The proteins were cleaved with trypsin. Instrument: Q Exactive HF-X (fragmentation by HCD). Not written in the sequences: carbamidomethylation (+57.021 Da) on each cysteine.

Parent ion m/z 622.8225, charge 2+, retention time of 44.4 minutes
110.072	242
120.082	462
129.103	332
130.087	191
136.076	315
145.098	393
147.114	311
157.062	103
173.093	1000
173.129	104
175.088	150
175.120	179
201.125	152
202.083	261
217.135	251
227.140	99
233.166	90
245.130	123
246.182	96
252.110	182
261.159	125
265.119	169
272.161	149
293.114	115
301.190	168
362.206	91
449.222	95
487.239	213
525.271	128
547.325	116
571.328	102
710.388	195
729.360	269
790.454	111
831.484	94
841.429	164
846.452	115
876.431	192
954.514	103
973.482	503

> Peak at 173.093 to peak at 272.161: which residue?
The spacing comes out at 99.068. That corresponds to valine (V), residue mass 99.068.

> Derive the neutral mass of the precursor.
Evaluating 2 × (m/z − 1.00728) gives 1243.630 Da.

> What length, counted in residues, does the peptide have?
11 amino acid residues.

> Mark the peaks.
147.114 → y1
261.159 → y2
362.206 → y3
525.271 → y4
729.360 → y6
876.431 → y7
973.482 → y8
173.093 → b2
272.161 → b3
129.103 → y1-H2O
130.087 → y1-NH3
145.098 → a2
217.135 → int. PF-CO
245.130 → int. PF
265.119 → int. YT
449.222 → int. PFGF
120.082 → imm(F)
136.076 → imm(Y)

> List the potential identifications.
TAVPFGFYTNK (prob. 0.99)

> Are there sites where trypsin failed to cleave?
No, none.

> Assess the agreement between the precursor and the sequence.
The theoretical m/z is 622.8191, which gives an error of +5.4 ppm.